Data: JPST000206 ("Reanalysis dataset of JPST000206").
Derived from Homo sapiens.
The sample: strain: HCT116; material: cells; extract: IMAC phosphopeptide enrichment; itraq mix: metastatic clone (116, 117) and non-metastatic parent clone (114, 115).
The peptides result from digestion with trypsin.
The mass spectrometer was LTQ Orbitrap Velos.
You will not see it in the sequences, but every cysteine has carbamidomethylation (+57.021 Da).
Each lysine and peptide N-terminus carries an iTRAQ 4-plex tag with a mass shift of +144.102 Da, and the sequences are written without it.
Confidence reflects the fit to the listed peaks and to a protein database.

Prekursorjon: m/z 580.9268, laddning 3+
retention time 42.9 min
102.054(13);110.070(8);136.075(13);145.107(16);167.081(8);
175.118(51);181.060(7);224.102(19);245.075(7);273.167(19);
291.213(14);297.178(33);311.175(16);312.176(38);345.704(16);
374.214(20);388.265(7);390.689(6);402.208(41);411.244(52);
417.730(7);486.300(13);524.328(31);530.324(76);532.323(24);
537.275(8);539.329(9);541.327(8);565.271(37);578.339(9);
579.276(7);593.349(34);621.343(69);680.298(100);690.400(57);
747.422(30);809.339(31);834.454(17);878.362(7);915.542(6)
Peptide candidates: {"QEYDESGPS[Phospho]IVHR": "very strong, 99%"}
Modifications: phosphorylation on S9
Mass error: -3.0 ppm
Observed mass: 1739.759 Da
Order taken from the database: S6-S9
Identified fragments: 175.118 y1, 312.176 y2, 411.244 y3, 524.328 y4, 273.167 b1, 402.208 b2, 565.271 b3, 680.298 b4, 809.339 b5, 593.349 y5-98, 297.178 y5-98^2+, 690.400 y6-98, 345.704 y6-98^2+, 747.422 y7-98, 834.454 y8-98, 417.730 y8-98^2+, 878.362 b6-18, 374.214 a2, 537.275 a3, 245.075 int(DE), 102.054 Imm-E, 110.070 Imm-H, 136.075 Imm-Y, 145.107 cleaved tag